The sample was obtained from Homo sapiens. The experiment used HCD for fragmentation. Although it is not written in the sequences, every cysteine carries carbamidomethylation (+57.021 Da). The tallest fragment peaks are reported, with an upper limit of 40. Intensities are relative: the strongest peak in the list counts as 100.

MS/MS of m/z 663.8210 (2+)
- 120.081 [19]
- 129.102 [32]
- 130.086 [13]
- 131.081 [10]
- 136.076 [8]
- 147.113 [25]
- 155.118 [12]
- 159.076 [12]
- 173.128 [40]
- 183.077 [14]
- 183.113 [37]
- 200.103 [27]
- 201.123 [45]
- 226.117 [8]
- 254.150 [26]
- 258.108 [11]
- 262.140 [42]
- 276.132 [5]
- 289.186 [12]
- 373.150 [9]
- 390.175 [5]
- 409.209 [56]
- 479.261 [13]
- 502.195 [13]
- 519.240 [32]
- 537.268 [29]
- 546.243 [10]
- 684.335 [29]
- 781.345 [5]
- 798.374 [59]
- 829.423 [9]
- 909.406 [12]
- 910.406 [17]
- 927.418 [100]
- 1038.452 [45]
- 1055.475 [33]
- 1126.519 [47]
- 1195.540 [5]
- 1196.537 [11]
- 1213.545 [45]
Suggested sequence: LSAQENFQFDK, very high
Modified residues: none; Molecular formula: C59H87N15O20; Calculated monoisotopic mass: 1325.6252 Da; Precursor error: +1.7 ppm; Intensity explained: 86%; Source protein: MTOR-associated protein MEAK7 (MEAK7, Q6P9B6); Location: 395-405; Taxon: Homo sapiens; Neutral mass: 1325.627 Da; Order taken from the database: none
Peak annotations: 120.081 = imm(F) | 129.102 = y(1)-H2O | 130.086 = y(1)-NH3 | 131.081 = internal SA-CO | 147.113 = y(1) | 159.076 = internal SA | 173.128 = a(2) | 183.113 = b(2)-H2O | 200.103 = internal AQ | 201.123 = b(2) | 254.150 = b(3)-H2O | 258.108 = internal QE | 262.140 = y(2) | 276.132 = internal FQ | 390.175 = internal NFQ | 409.209 = y(3) | 519.240 = y(8)-H2O²⁺ | 537.268 = y(4) | 684.335 = y(5) | 781.345 = y(6)-NH3 | 798.374 = y(6) | 909.406 = y(7)-H2O | 927.418 = y(7) | 1038.452 = y(8)-NH3 | 1055.475 = y(8) | 1126.519 = y(9) | 1195.540 = y(10)-H2O | 1213.545 = y(10)